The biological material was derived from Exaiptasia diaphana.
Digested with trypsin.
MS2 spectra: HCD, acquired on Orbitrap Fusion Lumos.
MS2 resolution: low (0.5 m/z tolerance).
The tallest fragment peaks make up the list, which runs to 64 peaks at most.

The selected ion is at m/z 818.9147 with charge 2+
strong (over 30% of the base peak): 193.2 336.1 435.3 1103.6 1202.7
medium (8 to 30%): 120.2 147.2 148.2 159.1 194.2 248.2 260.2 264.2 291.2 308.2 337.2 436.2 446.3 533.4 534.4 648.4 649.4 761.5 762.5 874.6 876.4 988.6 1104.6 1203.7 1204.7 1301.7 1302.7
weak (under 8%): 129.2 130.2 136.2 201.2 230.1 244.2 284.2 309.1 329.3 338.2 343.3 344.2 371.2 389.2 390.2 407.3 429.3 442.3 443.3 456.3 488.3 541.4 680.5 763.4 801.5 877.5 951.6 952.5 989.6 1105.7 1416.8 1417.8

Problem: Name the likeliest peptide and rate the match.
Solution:
1. (cam)-YDVVDNLIDSWLK: good

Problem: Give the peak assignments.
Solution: 129.2 = y1-18, 136.2 = Imm-Y, 147.2 = y1, 159.1 = Imm-W, 193.2 = a1, 260.2 = y2, 308.2 = a2, 336.1 = b2, 407.3 = a3, 429.3 = y3-17, 435.3 = b3, 436.2 = b3 isotope, 446.3 = y3, 533.4 = y4, 648.4 = y5, 649.4 = b5, 761.5 = y6, 762.5 = y6 isotope, 763.4 = b6, 874.6 = y7, 876.4 = b7, 877.5 = b7 isotope, 988.6 = y8, 989.6 = b8, 1103.6 = y9, 1202.7 = y10, 1203.7 = y10 isotope, 1301.7 = y11, 1302.7 = y11 isotope, 1416.8 = y12, 1417.8 = y12 isotope

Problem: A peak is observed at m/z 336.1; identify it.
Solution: The peak at m/z 336.1 comes from b2, that is, the first 2 residues (YD), charge 1+.

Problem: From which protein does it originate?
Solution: beta-N-acetylhexosaminidase (A0A913Y0Z2), residues 45 to 57.

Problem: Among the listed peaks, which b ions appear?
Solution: b2, b3, b5, b6, b7 and b8.